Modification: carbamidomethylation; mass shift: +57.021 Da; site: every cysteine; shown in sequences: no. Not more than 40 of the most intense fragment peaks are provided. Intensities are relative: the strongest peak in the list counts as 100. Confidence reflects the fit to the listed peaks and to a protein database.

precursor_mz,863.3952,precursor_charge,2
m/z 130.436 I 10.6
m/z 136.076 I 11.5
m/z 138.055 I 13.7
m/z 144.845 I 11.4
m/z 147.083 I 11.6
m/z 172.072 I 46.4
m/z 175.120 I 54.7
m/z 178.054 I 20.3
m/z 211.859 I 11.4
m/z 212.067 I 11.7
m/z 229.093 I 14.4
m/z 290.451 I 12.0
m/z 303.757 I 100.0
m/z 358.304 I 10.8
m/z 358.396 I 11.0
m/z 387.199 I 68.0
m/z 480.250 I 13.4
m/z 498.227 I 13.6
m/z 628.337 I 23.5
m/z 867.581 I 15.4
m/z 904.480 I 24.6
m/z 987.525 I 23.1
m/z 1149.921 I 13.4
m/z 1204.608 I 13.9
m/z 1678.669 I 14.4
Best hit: NGGETSEM(ox)YLIQPDR, probable
Elemental formula: C71H112N20O28S
Mass error: +4.8 ppm
Bonds covered: 6 of 14
Source protein: Fibrinogen beta chain (FGB, F6PH38)
Location: 251-265
Organism: Equus caballus
Observed mass: 1724.776 Da
Annotated peaks: [(175.120, "y1 +R"), (387.199, "y3 +PD"), (628.337, "y5 +IQ"), (904.480, "y7 +YL"), (172.072, "b2 +NG"), (229.093, "b3 +G"), (498.227, "y4-NH3"), (987.525, "y8-CH4SO"), (212.067, "b3-NH3"), (136.076, "imm. Y")]

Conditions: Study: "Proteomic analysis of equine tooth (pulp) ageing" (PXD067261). Organism of origin: Equus caballus. Recorded for this sample: material: dental pulp of cheek tooth; extract: guanidine hydrochloride extract. Digestion of the proteins employed trypsin. MS instrument: Q Exactive HF.